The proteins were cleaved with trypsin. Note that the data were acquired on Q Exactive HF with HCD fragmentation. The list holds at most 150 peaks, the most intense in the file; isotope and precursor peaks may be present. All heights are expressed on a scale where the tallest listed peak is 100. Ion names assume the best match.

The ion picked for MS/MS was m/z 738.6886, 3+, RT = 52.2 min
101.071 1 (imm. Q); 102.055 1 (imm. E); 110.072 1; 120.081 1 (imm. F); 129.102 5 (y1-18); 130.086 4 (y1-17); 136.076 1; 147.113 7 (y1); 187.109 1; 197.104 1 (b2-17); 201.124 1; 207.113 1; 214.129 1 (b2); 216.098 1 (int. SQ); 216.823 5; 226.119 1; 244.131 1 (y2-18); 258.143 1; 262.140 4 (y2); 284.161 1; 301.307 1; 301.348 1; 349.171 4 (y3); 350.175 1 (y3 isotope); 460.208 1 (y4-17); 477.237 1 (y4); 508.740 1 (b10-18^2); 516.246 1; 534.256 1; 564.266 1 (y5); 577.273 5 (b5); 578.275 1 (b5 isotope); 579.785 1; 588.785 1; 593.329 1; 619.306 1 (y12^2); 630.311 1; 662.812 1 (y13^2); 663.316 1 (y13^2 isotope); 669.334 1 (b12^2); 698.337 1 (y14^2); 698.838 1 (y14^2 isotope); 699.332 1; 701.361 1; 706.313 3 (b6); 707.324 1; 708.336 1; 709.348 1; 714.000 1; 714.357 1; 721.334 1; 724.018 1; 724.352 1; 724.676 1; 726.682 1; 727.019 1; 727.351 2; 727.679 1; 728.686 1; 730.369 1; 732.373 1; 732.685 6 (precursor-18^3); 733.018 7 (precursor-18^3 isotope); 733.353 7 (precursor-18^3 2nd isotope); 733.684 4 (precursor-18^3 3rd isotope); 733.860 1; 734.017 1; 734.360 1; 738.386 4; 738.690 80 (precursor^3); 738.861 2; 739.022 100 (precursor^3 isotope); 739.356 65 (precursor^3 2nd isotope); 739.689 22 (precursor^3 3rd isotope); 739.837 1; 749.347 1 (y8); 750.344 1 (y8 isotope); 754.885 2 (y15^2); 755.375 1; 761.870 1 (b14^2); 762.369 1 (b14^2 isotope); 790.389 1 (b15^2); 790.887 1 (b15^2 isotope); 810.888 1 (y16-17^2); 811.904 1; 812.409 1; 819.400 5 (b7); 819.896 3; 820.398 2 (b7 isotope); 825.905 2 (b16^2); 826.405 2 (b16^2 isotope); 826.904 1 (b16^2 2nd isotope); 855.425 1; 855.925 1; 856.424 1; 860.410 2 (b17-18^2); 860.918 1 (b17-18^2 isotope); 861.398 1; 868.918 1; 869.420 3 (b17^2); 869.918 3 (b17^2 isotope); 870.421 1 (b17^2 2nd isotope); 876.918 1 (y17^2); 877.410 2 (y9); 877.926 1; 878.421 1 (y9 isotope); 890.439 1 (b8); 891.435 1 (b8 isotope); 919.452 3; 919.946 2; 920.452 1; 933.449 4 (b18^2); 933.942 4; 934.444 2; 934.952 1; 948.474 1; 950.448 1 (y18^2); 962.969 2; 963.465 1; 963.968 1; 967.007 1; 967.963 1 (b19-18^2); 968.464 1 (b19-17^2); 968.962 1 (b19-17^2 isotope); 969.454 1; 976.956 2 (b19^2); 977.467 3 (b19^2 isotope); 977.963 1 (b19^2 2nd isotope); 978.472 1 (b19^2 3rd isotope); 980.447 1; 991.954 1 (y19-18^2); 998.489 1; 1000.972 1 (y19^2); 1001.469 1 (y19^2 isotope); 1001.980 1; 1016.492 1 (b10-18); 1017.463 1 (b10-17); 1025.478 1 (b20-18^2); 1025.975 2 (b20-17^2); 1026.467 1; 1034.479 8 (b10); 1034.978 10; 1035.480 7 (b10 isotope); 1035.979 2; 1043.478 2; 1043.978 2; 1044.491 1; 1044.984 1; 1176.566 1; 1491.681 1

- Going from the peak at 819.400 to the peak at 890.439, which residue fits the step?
  The difference is 71.039, which corresponds to alanine (A), residue mass 71.037.

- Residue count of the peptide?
  The peptide is 21 residues long.

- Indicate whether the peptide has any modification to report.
  No, nothing to report.

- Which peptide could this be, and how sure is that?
  GRTFDEIASGFRQGGASQSDK
Match probability: 99%

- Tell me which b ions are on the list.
  b2, b5, b6, b7, b8, b10, b12, b14, b15, b16, b17, b18 and b19.

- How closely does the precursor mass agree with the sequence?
  Theoretical m/z 738.6893; mass error -1.0 ppm.